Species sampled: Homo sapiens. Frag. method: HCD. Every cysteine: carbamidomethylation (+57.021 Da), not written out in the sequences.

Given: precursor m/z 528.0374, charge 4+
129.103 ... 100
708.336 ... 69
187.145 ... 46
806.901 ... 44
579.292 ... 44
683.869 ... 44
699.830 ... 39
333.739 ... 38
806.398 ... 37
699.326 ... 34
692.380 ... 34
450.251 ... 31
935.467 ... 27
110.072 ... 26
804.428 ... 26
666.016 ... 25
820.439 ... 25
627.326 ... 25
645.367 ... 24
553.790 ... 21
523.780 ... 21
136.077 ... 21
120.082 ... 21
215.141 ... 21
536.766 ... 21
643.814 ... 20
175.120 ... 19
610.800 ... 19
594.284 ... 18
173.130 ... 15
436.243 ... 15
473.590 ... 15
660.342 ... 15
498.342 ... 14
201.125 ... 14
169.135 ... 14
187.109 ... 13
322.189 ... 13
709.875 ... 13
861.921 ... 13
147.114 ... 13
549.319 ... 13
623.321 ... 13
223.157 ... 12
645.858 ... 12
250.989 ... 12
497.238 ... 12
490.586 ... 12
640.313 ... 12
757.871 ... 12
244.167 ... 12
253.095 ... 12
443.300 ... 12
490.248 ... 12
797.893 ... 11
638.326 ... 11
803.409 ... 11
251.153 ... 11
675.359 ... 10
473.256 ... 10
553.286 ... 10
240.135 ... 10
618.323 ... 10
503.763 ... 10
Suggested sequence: IKKQPVEVDHDQLEQFR
Estimated confidence: very high
Close rivals: -
Modifications: none
Calculated mass: 2108.1015 Da
Precursor error: +9.0 ppm
Cleavages seen: 15 of 16
From protein: Carbonic anhydrase 5B, mitochondrial (CA5B, Q9Y2D0)
Protein positions: 247-263
Precursor neutral mass: 2108.120 Da
Peak annotations: {"175.120": "y1", "322.189": "y2", "450.251": "y3", "579.292": "y4", "692.380": "y5", "820.439": "y6", "935.467": "y7", "536.766": "y8^2", "594.284": "y9^2", "643.814": "y10^2", "708.336": "y11^2", "757.871": "y12^2", "806.398": "y13^2", "623.321": "y15^3", "666.016": "y16^3", "498.342": "b4", "473.256": "b12^3", "803.409": "y6-NH3", "699.326": "y11-H2O^2", "699.830": "y11-NH3^2", "861.921": "y14-NH3^2", "523.780": "prec-NH3^4", "253.095": "int. DH", "110.072": "immonium H", "120.082": "immonium F", "473.590": "b12^3+i", "806.901": "y13^2+i"}